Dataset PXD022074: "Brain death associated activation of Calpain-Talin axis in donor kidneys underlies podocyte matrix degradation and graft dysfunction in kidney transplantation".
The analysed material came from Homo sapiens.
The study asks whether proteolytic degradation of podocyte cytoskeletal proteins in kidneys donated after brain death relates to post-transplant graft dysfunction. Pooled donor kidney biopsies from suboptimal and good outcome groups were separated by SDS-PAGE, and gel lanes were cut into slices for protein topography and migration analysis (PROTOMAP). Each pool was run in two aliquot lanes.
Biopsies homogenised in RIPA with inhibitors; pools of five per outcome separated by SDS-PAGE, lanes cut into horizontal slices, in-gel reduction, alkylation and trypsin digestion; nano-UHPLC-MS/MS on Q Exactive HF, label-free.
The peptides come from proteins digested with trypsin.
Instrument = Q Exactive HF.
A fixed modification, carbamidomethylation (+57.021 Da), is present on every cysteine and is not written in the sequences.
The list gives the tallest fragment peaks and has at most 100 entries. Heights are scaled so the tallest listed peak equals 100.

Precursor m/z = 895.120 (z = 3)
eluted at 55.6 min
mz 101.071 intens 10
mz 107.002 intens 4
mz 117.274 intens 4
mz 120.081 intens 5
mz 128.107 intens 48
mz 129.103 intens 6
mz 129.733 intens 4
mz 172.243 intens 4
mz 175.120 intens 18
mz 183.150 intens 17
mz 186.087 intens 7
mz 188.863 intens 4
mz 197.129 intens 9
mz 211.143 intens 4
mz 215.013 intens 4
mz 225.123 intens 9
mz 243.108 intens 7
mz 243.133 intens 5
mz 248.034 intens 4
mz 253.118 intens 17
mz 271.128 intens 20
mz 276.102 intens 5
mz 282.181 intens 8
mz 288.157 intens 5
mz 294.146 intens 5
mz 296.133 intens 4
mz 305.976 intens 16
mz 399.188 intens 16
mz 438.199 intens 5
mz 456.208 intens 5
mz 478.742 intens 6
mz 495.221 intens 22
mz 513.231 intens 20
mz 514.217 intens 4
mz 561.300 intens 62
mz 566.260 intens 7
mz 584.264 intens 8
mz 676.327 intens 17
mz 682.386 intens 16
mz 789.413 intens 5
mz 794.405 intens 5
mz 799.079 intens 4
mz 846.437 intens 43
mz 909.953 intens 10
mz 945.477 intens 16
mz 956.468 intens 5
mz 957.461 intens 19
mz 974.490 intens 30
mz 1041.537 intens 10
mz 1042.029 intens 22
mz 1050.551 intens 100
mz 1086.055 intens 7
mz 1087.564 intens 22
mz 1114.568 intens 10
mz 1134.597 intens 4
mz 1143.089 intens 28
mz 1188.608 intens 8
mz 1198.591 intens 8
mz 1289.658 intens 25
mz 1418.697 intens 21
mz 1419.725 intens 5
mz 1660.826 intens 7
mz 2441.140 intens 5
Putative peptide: (ac)-LDQGGAPLAGTNKETTIQGLDGLSER (very likely)
Modified residues: acetylation on the N-terminus; Elemental formula: C112H187N33O43; Theoretical neutral mass: 2682.3461 Da; Taxon: Homo sapiens; Observed mass: 2682.338 Da; Order not fixed by the main ion series: L1-D2, P7-L8, G10-T11, N12-K13, G22-E25
Fragment assignments:
y20^2+ 1050.55
y5 561.30
a1 128.11
y8 846.44
y9 974.49
y23^2+ 1143.09
y12 1289.66
y20-NH3^2+ 1042.03
b5-H2O 495.22
y10 1087.56
y13 1418.70
b5 513.23
b2 271.13
y9-NH3 957.46
y1 175.12
internal PL-CO 183.15
y6 676.33
b2-H2O 253.12
y18^2+ 945.48
b3 399.19
immonium Q 101.07
y20-H2O^2+ 1041.54
y17^2+ 909.95
y22^2+ 1114.57
y24-NH3^2+ 1198.59
y11 1188.61
b6 584.26
internal APL 282.18
y15 1660.83
y21^2+ 1086.06
internal QG 186.09
internal QGG 243.11
b6-H2O 566.26
y9-H2O^2+ 478.74
y7 789.41
b4 456.21
b8 794.41
a2 243.13
y9-H2O 956.47
b4-H2O 438.20
internal PL 211.14
y23-NH3^2+ 1134.60